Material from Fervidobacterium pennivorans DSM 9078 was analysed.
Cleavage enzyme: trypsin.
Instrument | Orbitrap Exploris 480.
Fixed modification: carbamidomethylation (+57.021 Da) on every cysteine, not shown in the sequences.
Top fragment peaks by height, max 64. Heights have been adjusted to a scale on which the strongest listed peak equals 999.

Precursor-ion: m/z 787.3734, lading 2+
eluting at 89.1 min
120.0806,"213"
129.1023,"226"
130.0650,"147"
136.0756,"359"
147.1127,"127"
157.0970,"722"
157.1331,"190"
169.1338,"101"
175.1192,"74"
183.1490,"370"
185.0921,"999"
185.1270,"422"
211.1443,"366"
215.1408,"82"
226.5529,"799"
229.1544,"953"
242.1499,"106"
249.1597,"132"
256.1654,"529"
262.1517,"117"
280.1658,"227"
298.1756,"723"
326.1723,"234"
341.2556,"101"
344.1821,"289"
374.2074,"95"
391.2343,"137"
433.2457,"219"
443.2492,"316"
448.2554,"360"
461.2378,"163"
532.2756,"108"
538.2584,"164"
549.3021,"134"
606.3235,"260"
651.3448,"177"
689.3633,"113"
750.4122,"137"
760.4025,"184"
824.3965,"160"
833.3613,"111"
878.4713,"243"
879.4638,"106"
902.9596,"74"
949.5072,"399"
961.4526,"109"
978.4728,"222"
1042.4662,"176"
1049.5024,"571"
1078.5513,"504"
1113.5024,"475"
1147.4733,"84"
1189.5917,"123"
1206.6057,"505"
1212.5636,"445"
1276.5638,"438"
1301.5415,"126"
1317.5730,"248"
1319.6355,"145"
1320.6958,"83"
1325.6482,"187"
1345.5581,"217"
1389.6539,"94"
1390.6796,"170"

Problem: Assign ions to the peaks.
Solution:
m/z 147.1127: y1 +K
m/z 391.2343: y3 +PF
m/z 448.2554: y4 +G
m/z 549.3021: y5 +T
m/z 606.3235: y6 +G
m/z 824.3965: y8 +AM(+15.99)
m/z 1042.4662: y9 +W(+31.99)
m/z 1113.5024: y10 +A
m/z 1276.5638: y11 +Y
m/z 1389.6539: y12 +L
m/z 185.0921: b2 +SP
m/z 298.1756: b3 +L
m/z 461.2378: b4 +Y
m/z 532.2756: b5 +A
m/z 129.1023: y1-H2O
m/z 374.2074: y3-NH3
m/z 689.3633: y7-CH4SO
m/z 760.4025: y8-CH4SO
m/z 978.4728: y9-CH4SO
m/z 1049.5024: y10-CH4SO
m/z 1212.5636: y11-CH4SO
m/z 1325.6482: y12-CH4SO
m/z 280.1658: b3-H2O
m/z 157.0970: a2
m/z 433.2457: a4
m/z 120.0806: immonium F
m/z 136.0756: immonium Y

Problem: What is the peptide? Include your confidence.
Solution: SPLYAW(+31.99)AM(+15.99)GTGPFK
Match probability: 90%

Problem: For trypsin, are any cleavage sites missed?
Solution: No missed sites.

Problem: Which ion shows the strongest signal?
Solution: m/z 185.0921, ion b2, the first 2 residues (SP), charge 1+.

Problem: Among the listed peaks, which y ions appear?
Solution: y1, y3, y4, y5, y6, y8, y9, y10, y11 and y12.

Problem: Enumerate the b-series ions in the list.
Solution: b2, b3, b4 and b5.